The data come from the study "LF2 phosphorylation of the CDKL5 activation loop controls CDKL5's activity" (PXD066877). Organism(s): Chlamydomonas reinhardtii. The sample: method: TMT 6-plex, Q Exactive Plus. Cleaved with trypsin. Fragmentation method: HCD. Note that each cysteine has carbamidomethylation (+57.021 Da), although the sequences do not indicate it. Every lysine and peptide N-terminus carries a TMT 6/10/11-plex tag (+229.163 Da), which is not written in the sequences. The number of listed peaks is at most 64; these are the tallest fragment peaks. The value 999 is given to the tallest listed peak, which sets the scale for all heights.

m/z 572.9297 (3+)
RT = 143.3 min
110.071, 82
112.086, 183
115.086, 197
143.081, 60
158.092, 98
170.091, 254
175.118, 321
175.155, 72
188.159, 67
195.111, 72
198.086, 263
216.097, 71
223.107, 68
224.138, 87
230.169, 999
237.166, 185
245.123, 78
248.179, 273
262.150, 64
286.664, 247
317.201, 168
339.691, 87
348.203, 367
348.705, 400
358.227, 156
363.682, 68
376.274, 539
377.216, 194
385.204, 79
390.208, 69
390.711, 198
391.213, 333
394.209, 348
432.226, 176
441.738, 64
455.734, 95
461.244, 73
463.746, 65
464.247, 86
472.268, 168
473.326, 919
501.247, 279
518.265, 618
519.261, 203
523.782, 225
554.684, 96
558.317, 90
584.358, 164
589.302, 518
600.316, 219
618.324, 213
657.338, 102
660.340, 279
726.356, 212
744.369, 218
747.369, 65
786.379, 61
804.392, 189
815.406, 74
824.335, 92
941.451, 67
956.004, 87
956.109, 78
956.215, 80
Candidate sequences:
* SDS[Phospho]VGSAGSAAGAQSR (confidence 0.55)
* SDSVGS[Phospho]AGSAAGAQSR (confidence 0.45)
The peaks do not settle the modification site.
Species: Chlamydomonas reinhardtii
Measured neutral mass: 1715.767 Da
Peaks accounted for, taking the likeliest candidate:
m/z 112.09: imm(R-NH3)
m/z 158.09: y1-NH3
m/z 175.12: y1
m/z 198.09: internal-GSA-H2O
m/z 216.10: internal-GSA
m/z 230.17: cleaved tag
m/z 245.12: y2-NH3
m/z 262.15: y2
m/z 317.20: b1
m/z 390.21: y3
m/z 432.23: b2
m/z 461.24: y4
m/z 501.25: b3-H3PO4
m/z 518.27: y5
m/z 589.30: y6
m/z 600.32: b4-H3PO4
m/z 657.34: b5-H3PO4
m/z 660.34: y7
m/z 744.37: b6-H3PO4
m/z 747.37: y8
m/z 786.38: y9-H2O
m/z 804.39: y9
m/z 815.41: b7-H3PO4
m/z 824.34: b6-H2O